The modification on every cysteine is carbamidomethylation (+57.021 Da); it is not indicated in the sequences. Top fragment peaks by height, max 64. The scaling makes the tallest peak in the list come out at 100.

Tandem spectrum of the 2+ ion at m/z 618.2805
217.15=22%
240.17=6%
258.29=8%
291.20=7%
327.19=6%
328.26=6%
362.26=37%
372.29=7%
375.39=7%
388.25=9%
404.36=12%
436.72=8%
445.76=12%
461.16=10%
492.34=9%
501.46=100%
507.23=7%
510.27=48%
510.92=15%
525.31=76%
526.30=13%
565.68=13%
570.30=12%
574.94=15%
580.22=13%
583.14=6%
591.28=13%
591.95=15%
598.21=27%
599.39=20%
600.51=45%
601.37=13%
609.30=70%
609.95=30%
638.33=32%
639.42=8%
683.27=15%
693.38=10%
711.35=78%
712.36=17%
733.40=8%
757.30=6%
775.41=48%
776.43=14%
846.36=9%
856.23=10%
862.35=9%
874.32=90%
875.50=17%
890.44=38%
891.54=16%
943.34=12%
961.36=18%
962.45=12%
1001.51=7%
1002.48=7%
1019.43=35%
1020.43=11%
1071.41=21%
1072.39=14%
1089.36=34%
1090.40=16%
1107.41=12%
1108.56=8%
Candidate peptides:
- SEEDHLYSQK, probability 99%
Formula: C52H78N14O21; Error: -0.1 ppm; Protein match: HECT-type E3 ubiquitin transferase (OsJ_35924, B9GCX0); Protein's organism: Oryza sativa; Order taken from the database: none
Fragment annotation:
y3+	362.26
y4+	525.31
y5+	638.33
y6+	775.41
y6++	388.25
y7+	890.44
y7++	445.76
y8+	1019.43
y8++	510.27
y9++	574.94
b2+	217.15
b4+	461.16
b5+	598.21
b6+	711.35
b7+	874.32
b8+	961.36
b9+	1089.36
y2-NH3+	258.29
y4-H2O+	507.23
y6-H2O+	757.30
y7-H2O++	436.72
y8-H2O+	1001.51
b3-H2O+	328.26
b5-H2O+	580.22
b6-H2O+	693.38
b8-H2O+	943.34
b9-H2O+	1071.41
a6+	683.27
a7+	846.36
precursor-H2O++	609.30
y4+ 13C	526.30
y5+ 13C	639.42
b6+ 13C	712.36
y6+ 13C	776.43
b7+ 13C	875.50
y7+ 13C	891.54
b8+ 13C	962.45
y8+ 13C	1020.43
b9+ 13C	1090.40

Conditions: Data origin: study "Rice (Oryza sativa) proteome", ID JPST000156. The origin of the sample is Oryza sativa. The digestion used trypsin. Mass spectrometer used: LTQ Orbitrap. Fragments were measured at unit resolution, so match them within 0.5 m/z.